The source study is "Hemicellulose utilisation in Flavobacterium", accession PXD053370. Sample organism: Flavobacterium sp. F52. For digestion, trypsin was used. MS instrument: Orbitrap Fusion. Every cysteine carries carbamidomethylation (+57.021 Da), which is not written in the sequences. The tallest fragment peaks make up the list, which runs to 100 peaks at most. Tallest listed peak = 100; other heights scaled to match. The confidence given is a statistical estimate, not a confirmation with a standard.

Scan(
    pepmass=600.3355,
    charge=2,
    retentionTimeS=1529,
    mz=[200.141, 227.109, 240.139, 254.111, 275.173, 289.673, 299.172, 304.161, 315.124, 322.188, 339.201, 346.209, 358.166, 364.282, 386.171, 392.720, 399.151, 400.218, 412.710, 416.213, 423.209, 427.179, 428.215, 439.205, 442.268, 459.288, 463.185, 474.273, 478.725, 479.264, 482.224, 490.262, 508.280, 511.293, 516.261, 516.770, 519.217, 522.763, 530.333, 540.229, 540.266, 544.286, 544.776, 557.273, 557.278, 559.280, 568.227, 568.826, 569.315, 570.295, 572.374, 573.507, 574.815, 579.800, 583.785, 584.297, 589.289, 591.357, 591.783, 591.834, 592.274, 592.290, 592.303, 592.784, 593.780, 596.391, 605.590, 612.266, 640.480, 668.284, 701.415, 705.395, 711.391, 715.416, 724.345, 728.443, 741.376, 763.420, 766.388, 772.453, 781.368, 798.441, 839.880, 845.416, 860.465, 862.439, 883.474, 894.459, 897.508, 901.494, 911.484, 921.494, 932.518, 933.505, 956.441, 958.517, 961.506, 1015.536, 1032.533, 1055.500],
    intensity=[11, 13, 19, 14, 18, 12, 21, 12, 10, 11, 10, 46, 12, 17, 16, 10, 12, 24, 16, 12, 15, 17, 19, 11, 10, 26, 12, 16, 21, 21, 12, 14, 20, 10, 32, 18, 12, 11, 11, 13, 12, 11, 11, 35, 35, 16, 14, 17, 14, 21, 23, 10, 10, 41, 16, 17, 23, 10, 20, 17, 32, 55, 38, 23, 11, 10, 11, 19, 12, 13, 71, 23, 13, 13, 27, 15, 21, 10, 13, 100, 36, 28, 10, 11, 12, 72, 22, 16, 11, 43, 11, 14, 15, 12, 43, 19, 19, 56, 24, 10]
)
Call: ALNEAEIIAQK - almost certain
Modifications: none; Chemical formula: C52H90N14O18; Theoretical neutral mass: 1198.6558 Da; Share of listed intensity explained: 28%; Bonds covered: 8 of 10; Precursor neutral mass: 1198.656 Da
Interpreted peaks:
y(2): 275.173
b(3): 299.172
y(3): 346.209
a(4): 400.218
b(4): 428.215
y(4)-17: 442.268
y(4): 459.288
b(5)-17: 482.224
y(9)(2+): 508.280
y(5): 572.374
y(6): 701.415
b(7)-17: 724.345
b(7): 741.376
y(7): 772.453
y(8)-18: 883.474
y(8): 901.494
y(9): 1015.536